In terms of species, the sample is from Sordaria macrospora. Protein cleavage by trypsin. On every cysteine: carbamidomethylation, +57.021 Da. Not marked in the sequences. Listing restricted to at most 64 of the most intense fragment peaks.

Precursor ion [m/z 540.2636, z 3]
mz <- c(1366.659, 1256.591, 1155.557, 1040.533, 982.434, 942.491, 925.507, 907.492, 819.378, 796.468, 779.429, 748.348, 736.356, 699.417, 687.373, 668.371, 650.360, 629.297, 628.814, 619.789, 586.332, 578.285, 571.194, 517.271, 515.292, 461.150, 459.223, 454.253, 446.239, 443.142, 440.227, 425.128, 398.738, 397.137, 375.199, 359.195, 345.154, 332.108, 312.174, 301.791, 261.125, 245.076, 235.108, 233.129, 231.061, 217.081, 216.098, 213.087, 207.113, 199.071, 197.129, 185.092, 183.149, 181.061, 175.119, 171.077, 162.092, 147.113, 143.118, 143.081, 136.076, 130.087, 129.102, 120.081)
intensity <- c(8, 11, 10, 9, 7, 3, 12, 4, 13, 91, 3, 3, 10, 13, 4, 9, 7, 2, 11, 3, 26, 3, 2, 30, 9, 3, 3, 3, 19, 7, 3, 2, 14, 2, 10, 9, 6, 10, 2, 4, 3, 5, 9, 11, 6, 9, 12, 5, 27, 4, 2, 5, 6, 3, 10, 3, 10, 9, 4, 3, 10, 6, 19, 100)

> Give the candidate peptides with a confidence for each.
* FSQTDDEPIARPDK (firm, 99%)

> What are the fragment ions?
immonium F = 120.081, y1-18 = 129.102, y1-17 = 130.087, y1 = 147.113, int(PD-28) = 185.092, int(TD-18) = 199.071, a2 = 207.113, int(PD) = 213.087, int(SQ) = 216.098, int(TD) = 217.081, int(DD) = 231.061, b2 = 235.108, int(DE) = 245.076, int(TDD) = 332.108, b3-18 = 345.154, y3 = 359.195, y7(2+) = 398.738, int(ARPD) = 440.227, y8-18(2+) = 454.253, int(TDDE) = 461.150, y4 = 515.292, y10(2+) = 578.285, y5 = 586.332, y11(2+) = 628.814, int(PIARPD) = 650.360, y6 = 699.417, y13(2+) = 736.356, y7-17 = 779.429, y7 = 796.468, y8-18 = 907.492, y8 = 925.507, y9 = 1040.533, y10 = 1155.557, y12-18 = 1366.659

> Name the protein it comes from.
MAP kinase kinase kinase (SMACR_02801, A0A8S9A2N4), residues 12 to 25.

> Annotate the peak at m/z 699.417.
The identity of the m/z 699.417 peak is y6: the last 6 residues (IARPDK), charge 1+.

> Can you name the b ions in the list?
b2.